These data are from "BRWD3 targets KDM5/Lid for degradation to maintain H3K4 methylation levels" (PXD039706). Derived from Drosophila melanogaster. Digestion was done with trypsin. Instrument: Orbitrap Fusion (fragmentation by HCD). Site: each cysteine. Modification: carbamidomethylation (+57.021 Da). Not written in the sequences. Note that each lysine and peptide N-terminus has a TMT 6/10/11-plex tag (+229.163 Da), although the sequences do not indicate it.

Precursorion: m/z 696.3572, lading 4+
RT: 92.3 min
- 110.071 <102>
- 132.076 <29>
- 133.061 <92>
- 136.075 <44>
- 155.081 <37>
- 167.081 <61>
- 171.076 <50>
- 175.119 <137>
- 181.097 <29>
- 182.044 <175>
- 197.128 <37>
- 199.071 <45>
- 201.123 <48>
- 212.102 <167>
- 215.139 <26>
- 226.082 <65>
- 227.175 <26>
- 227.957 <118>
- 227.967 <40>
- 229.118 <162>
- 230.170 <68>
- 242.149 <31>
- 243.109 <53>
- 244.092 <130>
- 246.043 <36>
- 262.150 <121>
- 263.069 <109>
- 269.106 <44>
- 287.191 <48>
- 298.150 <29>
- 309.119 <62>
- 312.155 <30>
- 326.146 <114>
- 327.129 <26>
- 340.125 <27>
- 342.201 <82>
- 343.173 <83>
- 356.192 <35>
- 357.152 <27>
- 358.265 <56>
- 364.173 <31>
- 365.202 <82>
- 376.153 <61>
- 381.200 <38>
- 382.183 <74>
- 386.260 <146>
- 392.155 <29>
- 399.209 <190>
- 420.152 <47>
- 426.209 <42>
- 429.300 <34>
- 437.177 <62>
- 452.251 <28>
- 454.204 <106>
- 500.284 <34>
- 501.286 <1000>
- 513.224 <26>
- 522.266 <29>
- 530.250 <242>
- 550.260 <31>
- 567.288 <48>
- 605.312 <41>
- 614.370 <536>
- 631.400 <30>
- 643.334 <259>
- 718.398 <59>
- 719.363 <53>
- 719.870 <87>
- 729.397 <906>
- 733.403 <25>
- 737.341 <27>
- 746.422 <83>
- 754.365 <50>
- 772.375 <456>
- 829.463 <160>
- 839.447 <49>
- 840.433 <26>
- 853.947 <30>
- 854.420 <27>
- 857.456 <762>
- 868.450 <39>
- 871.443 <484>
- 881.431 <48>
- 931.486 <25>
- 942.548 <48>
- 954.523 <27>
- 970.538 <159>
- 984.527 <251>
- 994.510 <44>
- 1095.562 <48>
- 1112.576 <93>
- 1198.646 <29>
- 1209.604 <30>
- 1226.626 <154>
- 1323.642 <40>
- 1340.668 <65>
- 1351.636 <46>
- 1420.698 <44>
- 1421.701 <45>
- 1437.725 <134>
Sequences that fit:
* GVDLDQLLDM(+15.99)PNNQLVELMHSR 0.99
Mods: oxidation on M10 | Precursor error: +0.2 ppm | Explained intensity: 80% | Protein's organism: Drosophila melanogaster | Observed mass: 2781.400 Da
What each peak is:
b3 501.286
b5 729.397
b6 857.456
b4 614.370
y7 871.443
y6 772.375
y5 643.334
y8 984.527
y4 530.250
y3 399.209
PN internal 212.102
DL internal 229.118
a6 829.463
b7 970.538
y10 1226.626
b2 386.260
y1 175.119
y12 1437.725
DQ internal 244.092
y2 262.150
PNN internal 326.146
DM(+15.99) internal 263.069
PNNQ internal 454.204
imm H 110.071
y9 1112.576
y12^2+ M+1 719.870
LLD internal 342.201
y3-NH3 382.183
intact tag 230.170
y11 1340.668
LDM(+15.99) internal 376.153
a2 358.265
NQ internal 243.109
y12^2+ 719.363
y6-H2O 754.365
b6-H2O 839.447
a7 942.548
PNNQL internal 567.288
DL-CO internal 201.123
b1 287.191
y9-NH3 1095.562
y12-NH3 M+1 1421.701
MH internal 269.106
y12-NH3 1420.698
y11-NH3 1323.642
y3-H2O 381.200
NQL internal 356.192
QL internal 242.149
y10-NH3 1209.604
b9 1198.646
y7-NH3 854.420
NNQ internal 357.152
b6-NH3 840.433
LL internal 227.175
y4-NH3 513.224